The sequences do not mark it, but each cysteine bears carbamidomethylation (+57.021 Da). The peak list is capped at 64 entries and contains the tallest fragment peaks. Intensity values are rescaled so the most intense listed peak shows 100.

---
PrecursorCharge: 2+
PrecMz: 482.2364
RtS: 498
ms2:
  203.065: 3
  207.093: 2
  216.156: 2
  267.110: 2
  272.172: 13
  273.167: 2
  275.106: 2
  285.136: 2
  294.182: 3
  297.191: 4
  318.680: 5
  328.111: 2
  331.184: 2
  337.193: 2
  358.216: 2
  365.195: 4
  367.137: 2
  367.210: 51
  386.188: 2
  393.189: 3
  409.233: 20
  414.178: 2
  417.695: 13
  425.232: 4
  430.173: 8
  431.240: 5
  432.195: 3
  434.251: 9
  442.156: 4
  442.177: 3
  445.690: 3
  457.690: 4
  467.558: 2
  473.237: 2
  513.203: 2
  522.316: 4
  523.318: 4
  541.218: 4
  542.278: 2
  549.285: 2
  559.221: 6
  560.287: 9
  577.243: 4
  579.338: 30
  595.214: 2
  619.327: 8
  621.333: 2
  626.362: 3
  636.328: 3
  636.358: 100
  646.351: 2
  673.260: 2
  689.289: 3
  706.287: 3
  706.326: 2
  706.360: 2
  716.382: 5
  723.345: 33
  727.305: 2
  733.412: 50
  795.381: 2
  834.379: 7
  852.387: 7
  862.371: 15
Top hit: DDPGGIHPR - 0.99
Modifications: none | Calculated monoisotopic mass: 962.4570 Da | Precursor error: +1.3 ppm | Matched intensity: 59% | Bond coverage: 6 of 8 | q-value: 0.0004
Assignments: {"a2": 203.065, "y2": 272.172, "y6 2+": 318.680, "b3": 328.111, "internal GGIH": 365.195, "y7 2+": 367.210, "y3": 409.233, "b5": 442.156, "precursor-H2O 2+": 473.237, "y4": 522.316, "y5": 579.338, "y6-NH3": 619.327, "y6": 636.358, "y7-NH3": 716.382, "y7": 733.412}

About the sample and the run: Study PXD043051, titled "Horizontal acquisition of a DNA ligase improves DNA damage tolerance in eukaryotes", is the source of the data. The sample was taken from Adineta vaga. The sample: material: whole animal soluble protein extract. Digestion enzyme: trypsin. The spectra were recorded on timsTOF Pro.